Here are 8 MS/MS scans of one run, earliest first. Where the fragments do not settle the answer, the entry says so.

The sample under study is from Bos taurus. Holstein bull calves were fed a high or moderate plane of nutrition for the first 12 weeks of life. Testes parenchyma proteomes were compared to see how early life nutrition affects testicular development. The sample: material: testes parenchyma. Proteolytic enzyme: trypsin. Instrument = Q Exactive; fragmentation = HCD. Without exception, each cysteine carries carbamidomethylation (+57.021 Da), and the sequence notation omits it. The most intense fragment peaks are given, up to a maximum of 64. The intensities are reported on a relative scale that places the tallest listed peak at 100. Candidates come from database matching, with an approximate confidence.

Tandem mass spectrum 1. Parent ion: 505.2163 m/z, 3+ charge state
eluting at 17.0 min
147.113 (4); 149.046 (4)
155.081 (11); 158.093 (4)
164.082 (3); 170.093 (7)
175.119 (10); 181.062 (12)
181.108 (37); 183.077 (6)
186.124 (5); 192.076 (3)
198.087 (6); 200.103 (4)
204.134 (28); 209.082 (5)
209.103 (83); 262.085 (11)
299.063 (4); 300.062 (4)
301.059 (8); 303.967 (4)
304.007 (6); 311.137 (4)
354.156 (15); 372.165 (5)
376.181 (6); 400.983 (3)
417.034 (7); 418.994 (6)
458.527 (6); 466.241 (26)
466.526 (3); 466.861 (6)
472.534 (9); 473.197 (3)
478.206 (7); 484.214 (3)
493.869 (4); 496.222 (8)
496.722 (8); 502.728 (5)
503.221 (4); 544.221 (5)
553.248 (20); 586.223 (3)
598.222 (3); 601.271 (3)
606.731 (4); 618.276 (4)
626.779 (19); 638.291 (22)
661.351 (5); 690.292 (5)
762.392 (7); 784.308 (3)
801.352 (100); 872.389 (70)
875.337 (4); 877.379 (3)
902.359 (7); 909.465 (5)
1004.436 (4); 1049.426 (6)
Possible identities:
1. NM(ox)FTNQDRN(deam)GDGK - 55%
2. NM(ox)FTN(deam)QDRNGDGK - 35%
The site of the modification is ambiguous.
Source protein: Peptidyl-prolyl cis-trans isomerase FKBP9 (FKBP9, Q2KJC8)
Fragment assignments (first sequence):
147.113 (4) "y1"; 149.046 (4) "?"
155.081 (11) "?"; 158.093 (4) "?"
164.082 (3) "?"; 170.093 (7) "?"
175.119 (10) "?"; 181.062 (12) "?"
181.108 (37) "?"; 183.077 (6) "?"
186.124 (5) "y2-H2O"; 192.076 (3) "?"
198.087 (6) "b2-CH4SO"; 200.103 (4) "?"
204.134 (28) "y2"; 209.082 (5) "?"
209.103 (83) "?"; 262.085 (11) "b2"
299.063 (4) "?"; 300.062 (4) "?"
301.059 (8) "?"; 303.967 (4) "?"
304.007 (6) "?"; 311.137 (4) "?"
354.156 (15) "?"; 372.165 (5) "?"
376.181 (6) "y4"; 400.983 (3) "?"
417.034 (7) "?"; 418.994 (6) "?"
458.527 (6) "?"; 466.241 (26) "?"
466.526 (3) "?"; 466.861 (6) "?"
472.534 (9) "?"; 473.197 (3) "y5-H2O"
478.206 (7) "?"; 484.214 (3) "?"
493.869 (4) "?"; 496.222 (8) "?"
496.722 (8) "?"; 502.728 (5) "y9^2+"
503.221 (4) "b8-H2O^2+"; 544.221 (5) "?"
553.248 (20) "y10^2+"; 586.223 (3) "?"
598.222 (3) "?"; 601.271 (3) "?"
606.731 (4) "?"; 618.276 (4) "y11-NH3^2+"
626.779 (19) "y11^2+"; 638.291 (22) "?"
661.351 (5) "?"; 690.292 (5) "?"
762.392 (7) "?"; 784.308 (3) "?"
801.352 (100) "?"; 872.389 (70) "y8-H2O"
875.337 (4) "?"; 877.379 (3) "?"
902.359 (7) "?"; 909.465 (5) "?"
1004.436 (4) "y9"; 1049.426 (6) "?"

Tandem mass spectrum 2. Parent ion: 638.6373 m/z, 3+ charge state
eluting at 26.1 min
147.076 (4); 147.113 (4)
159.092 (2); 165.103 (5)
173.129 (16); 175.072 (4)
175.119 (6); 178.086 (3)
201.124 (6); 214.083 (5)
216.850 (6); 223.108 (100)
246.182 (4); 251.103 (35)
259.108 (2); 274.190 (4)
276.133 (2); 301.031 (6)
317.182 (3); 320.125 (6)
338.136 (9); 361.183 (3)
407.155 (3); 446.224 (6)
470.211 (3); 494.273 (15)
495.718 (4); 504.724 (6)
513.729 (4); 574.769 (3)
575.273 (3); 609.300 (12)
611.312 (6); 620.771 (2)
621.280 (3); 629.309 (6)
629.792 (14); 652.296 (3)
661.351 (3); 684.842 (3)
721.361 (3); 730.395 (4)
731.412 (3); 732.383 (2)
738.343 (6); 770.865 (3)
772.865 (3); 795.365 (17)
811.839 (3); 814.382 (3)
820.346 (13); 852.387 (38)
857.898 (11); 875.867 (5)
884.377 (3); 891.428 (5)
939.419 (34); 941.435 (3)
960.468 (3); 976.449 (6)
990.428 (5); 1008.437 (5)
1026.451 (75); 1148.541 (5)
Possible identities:
1. SGPAGPEGLP(ox)GSP(ox)GPP(ox)GHP(ox)GK - 25%
2. other - 75%
Fragment assignments:
147.076 (4) "?"; 147.113 (4) "y1"
159.092 (2) "y3^2+"; 165.103 (5) "?"
173.129 (16) "?"; 175.072 (4) "?"
175.119 (6) "?"; 178.086 (3) "?"
201.124 (6) "?"; 214.083 (5) "?"
216.850 (6) "?"; 223.108 (100) "?"
246.182 (4) "?"; 251.103 (35) "?"
259.108 (2) "?"; 274.190 (4) "?"
276.133 (2) "?"; 301.031 (6) "?"
317.182 (3) "y3"; 320.125 (6) "?"
338.136 (9) "?"; 361.183 (3) "y7^2+"
407.155 (3) "?"; 446.224 (6) "y9^2+"
470.211 (3) "?"; 494.273 (15) "?"
495.718 (4) "?"; 504.724 (6) "?"
513.729 (4) "?"; 574.769 (3) "y12^2+"
575.273 (3) "y12^2+ isotope"; 609.300 (12) "?"
611.312 (6) "?"; 620.771 (2) "?"
621.280 (3) "?"; 629.309 (6) "?"
629.792 (14) "?"; 652.296 (3) "?"
661.351 (3) "?"; 684.842 (3) "?"
721.361 (3) "y7"; 730.395 (4) "?"
731.412 (3) "?"; 732.383 (2) "?"
738.343 (6) "?"; 770.865 (3) "?"
772.865 (3) "y16^2+"; 795.365 (17) "?"
811.839 (3) "?"; 814.382 (3) "?"
820.346 (13) "?"; 852.387 (38) "?"
857.898 (11) "?"; 875.867 (5) "?"
884.377 (3) "?"; 891.428 (5) "y9"
939.419 (34) "?"; 941.435 (3) "?"
960.468 (3) "y10-H2O"; 976.449 (6) "?"
990.428 (5) "?"; 1008.437 (5) "?"
1026.451 (75) "?"; 1148.541 (5) "y12"

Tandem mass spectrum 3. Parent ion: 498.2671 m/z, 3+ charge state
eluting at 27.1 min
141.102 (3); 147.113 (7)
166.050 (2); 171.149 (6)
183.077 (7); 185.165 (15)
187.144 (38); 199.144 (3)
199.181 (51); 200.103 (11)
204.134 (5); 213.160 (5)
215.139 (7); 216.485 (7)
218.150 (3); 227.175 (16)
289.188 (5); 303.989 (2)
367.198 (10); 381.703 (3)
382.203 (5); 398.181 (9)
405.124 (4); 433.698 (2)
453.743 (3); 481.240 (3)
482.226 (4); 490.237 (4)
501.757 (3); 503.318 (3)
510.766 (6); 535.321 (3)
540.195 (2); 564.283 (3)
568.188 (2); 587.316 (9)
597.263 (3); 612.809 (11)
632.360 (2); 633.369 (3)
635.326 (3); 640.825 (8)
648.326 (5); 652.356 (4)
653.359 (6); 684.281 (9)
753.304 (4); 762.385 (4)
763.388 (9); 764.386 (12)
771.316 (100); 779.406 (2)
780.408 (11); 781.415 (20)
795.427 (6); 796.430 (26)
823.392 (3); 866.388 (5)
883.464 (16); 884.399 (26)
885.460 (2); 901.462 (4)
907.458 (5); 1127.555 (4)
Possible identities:
1. VLPYHPAQP(ox)GQAAK - 40%
2. other - 60%
Fragment assignments:
141.102 (3) "?"; 147.113 (7) "y1"
166.050 (2) "?"; 171.149 (6) "?"
183.077 (7) "?"; 185.165 (15) "a2"
187.144 (38) "?"; 199.144 (3) "?"
199.181 (51) "?"; 200.103 (11) "?"
204.134 (5) "?"; 213.160 (5) "b2"
215.139 (7) "?"; 216.485 (7) "?"
218.150 (3) "y2"; 227.175 (16) "?"
289.188 (5) "y3"; 303.989 (2) "?"
367.198 (10) "?"; 381.703 (3) "?"
382.203 (5) "?"; 398.181 (9) "?"
405.124 (4) "?"; 433.698 (2) "?"
453.743 (3) "b8^2+"; 481.240 (3) "?"
482.226 (4) "?"; 490.237 (4) "?"
501.757 (3) "b9-NH3^2+"; 503.318 (3) "?"
510.766 (6) "y10^2+"; 535.321 (3) "?"
540.195 (2) "?"; 564.283 (3) "?"
568.188 (2) "?"; 587.316 (9) "y6"
597.263 (3) "?"; 612.809 (11) "?"
632.360 (2) "?"; 633.369 (3) "?"
635.326 (3) "?"; 640.825 (8) "y12^2+"
648.326 (5) "?"; 652.356 (4) "?"
653.359 (6) "?"; 684.281 (9) "?"
753.304 (4) "?"; 762.385 (4) "?"
763.388 (9) "?"; 764.386 (12) "?"
771.316 (100) "?"; 779.406 (2) "?"
780.408 (11) "?"; 781.415 (20) "?"
795.427 (6) "?"; 796.430 (26) "?"
823.392 (3) "?"; 866.388 (5) "?"
883.464 (16) "y9"; 884.399 (26) "?"
885.460 (2) "?"; 901.462 (4) "?"
907.458 (5) "?"; 1127.555 (4) "?"

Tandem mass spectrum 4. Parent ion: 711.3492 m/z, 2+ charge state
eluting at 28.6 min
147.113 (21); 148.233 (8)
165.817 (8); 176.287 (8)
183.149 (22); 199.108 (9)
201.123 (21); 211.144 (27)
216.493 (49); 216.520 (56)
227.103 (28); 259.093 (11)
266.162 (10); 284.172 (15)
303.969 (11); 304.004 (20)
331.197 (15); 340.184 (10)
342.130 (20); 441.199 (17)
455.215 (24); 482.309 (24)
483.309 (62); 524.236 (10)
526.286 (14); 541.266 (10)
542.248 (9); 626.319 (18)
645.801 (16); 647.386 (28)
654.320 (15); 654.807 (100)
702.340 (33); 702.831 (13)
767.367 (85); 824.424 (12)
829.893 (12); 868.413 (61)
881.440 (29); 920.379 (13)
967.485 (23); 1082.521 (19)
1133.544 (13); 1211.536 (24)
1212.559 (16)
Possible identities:
1. LPEN(deam)VTPEEQHK - 99%
Formula: C61H96N16O23
Mass error: +0.3 ppm
Share of listed intensity explained: 59%
Bonds covered: 9 of 11
Fragment assignments:
147.113 (21) "y1"; 148.233 (8) "?"
165.817 (8) "?"; 176.287 (8) "?"
183.149 (22) "a2"; 199.108 (9) "internal TP"
201.123 (21) "internal VT"; 211.144 (27) "b2"
216.493 (49) "?"; 216.520 (56) "?"
227.103 (28) "internal PE"; 259.093 (11) "internal EE"
266.162 (10) "y2-H2O"; 284.172 (15) "y2"
303.969 (11) "?"; 304.004 (20) "?"
331.197 (15) "?"; 340.184 (10) "b3"
342.130 (20) "internal PEN(deam)"; 441.199 (17) "internal PEN(deam)V"
455.215 (24) "b4"; 482.309 (24) "?"
483.309 (62) "?"; 524.236 (10) "?"
526.286 (14) "?"; 541.266 (10) "y4"
542.248 (9) "internal PEN(deam)VT"; 626.319 (18) "?"
645.801 (16) "y11-H2O^2+"; 647.386 (28) "?"
654.320 (15) "?"; 654.807 (100) "y11^2+"
702.340 (33) "prec-H2O^2+"; 702.831 (13) "prec-NH3^2+"
767.367 (85) "y6"; 824.424 (12) "?"
829.893 (12) "?"; 868.413 (61) "y7"
881.440 (29) "?"; 920.379 (13) "?"
967.485 (23) "y8"; 1082.521 (19) "y9"
1133.544 (13) "?"; 1211.536 (24) "y10"
1212.559 (16) "?"

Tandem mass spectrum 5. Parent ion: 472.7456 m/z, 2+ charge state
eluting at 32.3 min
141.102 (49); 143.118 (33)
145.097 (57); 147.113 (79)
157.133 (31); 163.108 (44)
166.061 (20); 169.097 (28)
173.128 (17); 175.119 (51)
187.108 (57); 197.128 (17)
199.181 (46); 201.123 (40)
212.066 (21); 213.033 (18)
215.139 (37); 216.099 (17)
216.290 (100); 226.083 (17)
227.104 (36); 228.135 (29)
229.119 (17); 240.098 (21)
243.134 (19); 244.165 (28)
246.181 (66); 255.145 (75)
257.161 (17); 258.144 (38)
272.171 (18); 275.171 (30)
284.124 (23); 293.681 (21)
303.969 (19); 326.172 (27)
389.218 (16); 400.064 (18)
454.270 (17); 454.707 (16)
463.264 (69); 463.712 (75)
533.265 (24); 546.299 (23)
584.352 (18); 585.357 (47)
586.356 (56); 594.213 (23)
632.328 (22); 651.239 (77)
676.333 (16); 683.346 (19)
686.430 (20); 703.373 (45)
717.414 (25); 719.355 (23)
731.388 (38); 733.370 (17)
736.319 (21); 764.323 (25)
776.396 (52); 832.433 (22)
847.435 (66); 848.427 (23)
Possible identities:
1. PADWTVQK - 95%
Formula: C43H65N11O13
Mass error: +0.3 ppm
Share of listed intensity explained: 18%
Bonds covered: 5 of 7
Cleavage: one end was not made by the enzyme
Fragment assignments:
141.102 (49) "a2"; 143.118 (33) "?"
145.097 (57) "?"; 147.113 (79) "y1"
157.133 (31) "?"; 163.108 (44) "?"
166.061 (20) "?"; 169.097 (28) "b2"
173.128 (17) "?"; 175.119 (51) "?"
187.108 (57) "?"; 197.128 (17) "?"
199.181 (46) "?"; 201.123 (40) "?"
212.066 (21) "?"; 213.033 (18) "?"
215.139 (37) "?"; 216.099 (17) "?"
216.290 (100) "?"; 226.083 (17) "?"
227.104 (36) "?"; 228.135 (29) "?"
229.119 (17) "?"; 240.098 (21) "?"
243.134 (19) "?"; 244.165 (28) "?"
246.181 (66) "?"; 255.145 (75) "?"
257.161 (17) "y2-H2O"; 258.144 (38) "y2-NH3"
272.171 (18) "?"; 275.171 (30) "y2"
284.124 (23) "b3"; 293.681 (21) "?"
303.969 (19) "?"; 326.172 (27) "?"
389.218 (16) "?"; 400.064 (18) "?"
454.270 (17) "?"; 454.707 (16) "?"
463.264 (69) "?"; 463.712 (75) "?"
533.265 (24) "?"; 546.299 (23) "?"
584.352 (18) "?"; 585.357 (47) "?"
586.356 (56) "?"; 594.213 (23) "?"
632.328 (22) "?"; 651.239 (77) "?"
676.333 (16) "?"; 683.346 (19) "?"
686.430 (20) "?"; 703.373 (45) "?"
717.414 (25) "?"; 719.355 (23) "?"
731.388 (38) "?"; 733.370 (17) "?"
736.319 (21) "?"; 764.323 (25) "?"
776.396 (52) "y6"; 832.433 (22) "?"
847.435 (66) "y7"; 848.427 (23) "?"

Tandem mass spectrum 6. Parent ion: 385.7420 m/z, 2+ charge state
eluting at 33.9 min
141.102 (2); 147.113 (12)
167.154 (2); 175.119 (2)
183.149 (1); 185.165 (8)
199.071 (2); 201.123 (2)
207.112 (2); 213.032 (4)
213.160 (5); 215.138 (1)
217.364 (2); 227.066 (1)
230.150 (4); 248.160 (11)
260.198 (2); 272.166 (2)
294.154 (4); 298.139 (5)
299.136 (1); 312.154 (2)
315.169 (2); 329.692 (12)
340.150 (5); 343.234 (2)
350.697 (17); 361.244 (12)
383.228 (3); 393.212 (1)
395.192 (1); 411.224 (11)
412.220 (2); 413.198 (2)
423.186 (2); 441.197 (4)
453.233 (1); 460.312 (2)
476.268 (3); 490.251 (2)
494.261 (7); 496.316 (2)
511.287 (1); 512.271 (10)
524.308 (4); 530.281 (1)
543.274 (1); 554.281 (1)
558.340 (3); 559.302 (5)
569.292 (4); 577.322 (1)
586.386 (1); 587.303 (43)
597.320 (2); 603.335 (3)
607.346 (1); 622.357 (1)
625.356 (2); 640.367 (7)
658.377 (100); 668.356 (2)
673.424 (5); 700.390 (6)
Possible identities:
1. PSNLVLK - 65%
2. PITAQLK - 15%
3. other - 20%
The fragments do not clearly separate these candidates.
Fragment assignments (first sequence):
141.102 (2) "?"; 147.113 (12) "y1"
167.154 (2) "?"; 175.119 (2) "?"
183.149 (1) "?"; 185.165 (8) "?"
199.071 (2) "?"; 201.123 (2) "?"
207.112 (2) "?"; 213.032 (4) "?"
213.160 (5) "?"; 215.138 (1) "?"
217.364 (2) "?"; 227.066 (1) "?"
230.150 (4) "?"; 248.160 (11) "?"
260.198 (2) "y2"; 272.166 (2) "?"
294.154 (4) "?"; 298.139 (5) "?"
299.136 (1) "b3"; 312.154 (2) "?"
315.169 (2) "?"; 329.692 (12) "?"
340.150 (5) "?"; 343.234 (2) "?"
350.697 (17) "?"; 361.244 (12) "?"
383.228 (3) "?"; 393.212 (1) "?"
395.192 (1) "b4-NH3"; 411.224 (11) "?"
412.220 (2) "b4"; 413.198 (2) "?"
423.186 (2) "?"; 441.197 (4) "?"
453.233 (1) "?"; 460.312 (2) "?"
476.268 (3) "?"; 490.251 (2) "?"
494.261 (7) "b5-NH3"; 496.316 (2) "?"
511.287 (1) "b5"; 512.271 (10) "?"
524.308 (4) "?"; 530.281 (1) "?"
543.274 (1) "?"; 554.281 (1) "?"
558.340 (3) "?"; 559.302 (5) "?"
569.292 (4) "?"; 577.322 (1) "?"
586.386 (1) "y5"; 587.303 (43) "?"
597.320 (2) "?"; 603.335 (3) "?"
607.346 (1) "b6-NH3"; 622.357 (1) "?"
625.356 (2) "?"; 640.367 (7) "?"
658.377 (100) "?"; 668.356 (2) "?"
673.424 (5) "y6"; 700.390 (6) "?"

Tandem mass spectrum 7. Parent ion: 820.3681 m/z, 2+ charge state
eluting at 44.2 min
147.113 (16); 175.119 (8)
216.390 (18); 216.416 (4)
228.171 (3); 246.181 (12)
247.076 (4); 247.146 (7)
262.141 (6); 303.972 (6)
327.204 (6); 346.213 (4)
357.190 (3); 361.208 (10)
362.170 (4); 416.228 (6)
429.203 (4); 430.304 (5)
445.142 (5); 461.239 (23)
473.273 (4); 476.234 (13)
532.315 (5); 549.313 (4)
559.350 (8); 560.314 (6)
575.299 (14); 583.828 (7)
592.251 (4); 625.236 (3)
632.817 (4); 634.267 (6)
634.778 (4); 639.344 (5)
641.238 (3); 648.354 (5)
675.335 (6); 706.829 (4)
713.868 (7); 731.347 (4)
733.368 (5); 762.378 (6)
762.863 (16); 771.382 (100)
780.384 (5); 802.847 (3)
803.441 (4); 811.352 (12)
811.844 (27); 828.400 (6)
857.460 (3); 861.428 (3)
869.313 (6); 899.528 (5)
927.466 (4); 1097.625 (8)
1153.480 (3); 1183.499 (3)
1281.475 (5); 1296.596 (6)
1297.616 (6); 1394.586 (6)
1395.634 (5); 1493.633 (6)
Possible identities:
1. DMES(ph)PTKPDEALVK - 99%
Formula: C66H111N16O28PS
Mass error: +0.3 ppm
Share of listed intensity explained: 56%
Bonds covered: 11 of 13
Source protein: Microtubule-associated protein 4 (MAP4, P36225)
Fragment assignments:
147.113 (16) "y1"; 175.119 (8) "?"
216.390 (18) "?"; 216.416 (4) "?"
228.171 (3) "y2-H2O"; 246.181 (12) "y2"
247.076 (4) "b2"; 247.146 (7) "?"
262.141 (6) "?"; 303.972 (6) "?"
327.204 (6) "internal PTK"; 346.213 (4) "?"
357.190 (3) "?"; 361.208 (10) "?"
362.170 (4) "?"; 416.228 (6) "?"
429.203 (4) "internal DEAL"; 430.304 (5) "y4"
445.142 (5) "b4-H3PO4"; 461.239 (23) "?"
473.273 (4) "?"; 476.234 (13) "?"
532.315 (5) "?"; 549.313 (4) "y10^2+"
559.350 (8) "y5"; 560.314 (6) "?"
575.299 (14) "?"; 583.828 (7) "y11-H3PO4^2+"
592.251 (4) "b11-H3PO4^2+"; 625.236 (3) "?"
632.817 (4) "y11^2+"; 634.267 (6) "?"
634.778 (4) "?"; 639.344 (5) "?"
641.238 (3) "b11^2+"; 648.354 (5) "y12-H3PO4^2+"
675.335 (6) "?"; 706.829 (4) "?"
713.868 (7) "y13-H3PO4^2+"; 731.347 (4) "?"
733.368 (5) "?"; 762.378 (6) "?"
762.863 (16) "y13^2+"; 771.382 (100) "prec-H3PO4^2+"
780.384 (5) "?"; 802.847 (3) "?"
803.441 (4) "?"; 811.352 (12) "prec-H2O^2+"
811.844 (27) "prec-NH3^2+"; 828.400 (6) "?"
857.460 (3) "?"; 861.428 (3) "?"
869.313 (6) "b7"; 899.528 (5) "y8"
927.466 (4) "?"; 1097.625 (8) "y10"
1153.480 (3) "?"; 1183.499 (3) "b11-H3PO4"
1281.475 (5) "b11"; 1296.596 (6) "b12-H3PO4"
1297.616 (6) "?"; 1394.586 (6) "?"
1395.634 (5) "b13-H3PO4"; 1493.633 (6) "b13"

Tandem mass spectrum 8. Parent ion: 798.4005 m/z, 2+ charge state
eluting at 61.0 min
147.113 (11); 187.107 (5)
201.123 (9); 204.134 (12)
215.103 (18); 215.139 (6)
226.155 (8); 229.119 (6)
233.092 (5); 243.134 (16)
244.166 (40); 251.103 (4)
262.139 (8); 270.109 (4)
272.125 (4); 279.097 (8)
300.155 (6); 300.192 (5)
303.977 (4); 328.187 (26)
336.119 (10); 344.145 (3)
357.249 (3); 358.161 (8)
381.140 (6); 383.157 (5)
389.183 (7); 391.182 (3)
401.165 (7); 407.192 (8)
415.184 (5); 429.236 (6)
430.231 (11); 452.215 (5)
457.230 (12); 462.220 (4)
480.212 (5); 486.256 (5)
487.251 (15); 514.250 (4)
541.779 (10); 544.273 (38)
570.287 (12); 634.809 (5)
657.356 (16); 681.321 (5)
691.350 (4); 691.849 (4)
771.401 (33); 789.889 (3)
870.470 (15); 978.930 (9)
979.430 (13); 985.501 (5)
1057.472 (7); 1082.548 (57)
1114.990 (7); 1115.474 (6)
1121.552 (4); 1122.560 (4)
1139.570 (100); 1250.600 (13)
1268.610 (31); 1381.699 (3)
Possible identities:
1. VDIEGPDVNLGGPEGK - 75%
2. other - 25%
Fragment assignments:
147.113 (11) "y1"; 187.107 (5) "a2"
201.123 (9) "internal DI-CO"; 204.134 (12) "y2"
215.103 (18) "b2"; 215.139 (6) "internal IE-CO"
226.155 (8) "?"; 229.119 (6) "internal DI"
233.092 (5) "?"; 243.134 (16) "internal IE"
244.166 (40) "?"; 251.103 (4) "?"
262.139 (8) "?"; 270.109 (4) "internal GPD"
272.125 (4) "?"; 279.097 (8) "?"
300.155 (6) "internal IEG"; 300.192 (5) "a3"
303.977 (4) "?"; 328.187 (26) "b3"
336.119 (10) "?"; 344.145 (3) "?"
357.249 (3) "?"; 358.161 (8) "internal DIE"
381.140 (6) "?"; 383.157 (5) "?"
389.183 (7) "?"; 391.182 (3) "?"
401.165 (7) "?"; 407.192 (8) "?"
415.184 (5) "internal DIEG"; 429.236 (6) "a4"
430.231 (11) "y4"; 452.215 (5) "?"
457.230 (12) "b4"; 462.220 (4) "?"
480.212 (5) "?"; 486.256 (5) "a5"
487.251 (15) "y5"; 514.250 (4) "b5"
541.779 (10) "y11^2+"; 544.273 (38) "y6"
570.287 (12) "y12^2+"; 634.809 (5) "y13^2+"
657.356 (16) "y7"; 681.321 (5) "?"
691.350 (4) "y14^2+"; 691.849 (4) "y14^2+ isotope"
771.401 (33) "y8"; 789.889 (3) "prec-NH3^2+"
870.470 (15) "y9"; 978.930 (9) "?"
979.430 (13) "?"; 985.501 (5) "y10"
1057.472 (7) "?"; 1082.548 (57) "y11"
1114.990 (7) "?"; 1115.474 (6) "?"
1121.552 (4) "y12-H2O"; 1122.560 (4) "y12-H2O isotope"
1139.570 (100) "y12"; 1250.600 (13) "y13-H2O"
1268.610 (31) "y13"; 1381.699 (3) "y14"